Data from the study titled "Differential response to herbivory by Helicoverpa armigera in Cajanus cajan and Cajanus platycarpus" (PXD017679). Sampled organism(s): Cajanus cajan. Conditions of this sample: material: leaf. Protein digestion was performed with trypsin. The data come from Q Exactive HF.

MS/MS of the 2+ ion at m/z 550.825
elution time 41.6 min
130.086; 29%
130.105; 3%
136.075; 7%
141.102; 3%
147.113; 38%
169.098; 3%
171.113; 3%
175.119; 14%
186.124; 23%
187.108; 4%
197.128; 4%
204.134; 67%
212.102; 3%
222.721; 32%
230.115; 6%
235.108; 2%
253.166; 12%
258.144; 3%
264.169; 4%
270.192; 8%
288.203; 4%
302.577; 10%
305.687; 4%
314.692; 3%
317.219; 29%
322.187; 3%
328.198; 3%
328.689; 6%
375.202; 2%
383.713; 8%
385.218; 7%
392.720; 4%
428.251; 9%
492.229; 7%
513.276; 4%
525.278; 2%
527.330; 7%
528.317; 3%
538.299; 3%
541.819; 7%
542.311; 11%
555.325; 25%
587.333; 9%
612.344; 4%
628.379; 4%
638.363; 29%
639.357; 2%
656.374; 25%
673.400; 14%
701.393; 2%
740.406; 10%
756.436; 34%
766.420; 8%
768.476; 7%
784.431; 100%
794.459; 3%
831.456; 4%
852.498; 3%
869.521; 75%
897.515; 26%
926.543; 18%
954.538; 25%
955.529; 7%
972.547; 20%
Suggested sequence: LRDGLTQLGK
Estimated confidence: confident
PTMs: none; Monoisotopic mass: 1099.6350 Da; Backbone bonds with an ion: 7 of 9; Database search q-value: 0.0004; From protein: 14 kDa zinc-binding protein (KK1_037865, A0A151RE68); Location: 61-70; Residues the ladder does not order: L1-R2, G4-L5
Matched peaks: b7 = 784.431 | a8 = 869.521 | y2 = 204.134 | y1 = 147.113 | a7 = 756.436 | y3 = 317.219 | b6-18 = 638.363 | y1-17 = 130.086 | b8 = 897.515 | b6 = 656.374 | b9 = 954.538 | b5 = 555.325 | y2-18 = 186.124 | a9 = 926.543 | b2-17 = 253.166 | parent-17^2 = 542.311 | y4-17 = 428.251 | b7-18 = 766.420 | b2 = 270.192 | b7-18^2 = 383.713 | b3 = 385.218 | a5 = 527.330 | parent-18^2 = 541.819 | b6^2 = 328.689 | int(TQ) = 230.115 | y8 = 831.456 | a6 = 628.379 | y2-17 = 187.108 | b7^2 = 392.720 | b5-17 = 538.299 | int(GL) = 171.113 | y5-18 = 528.317 | int(TQ-18) = 212.102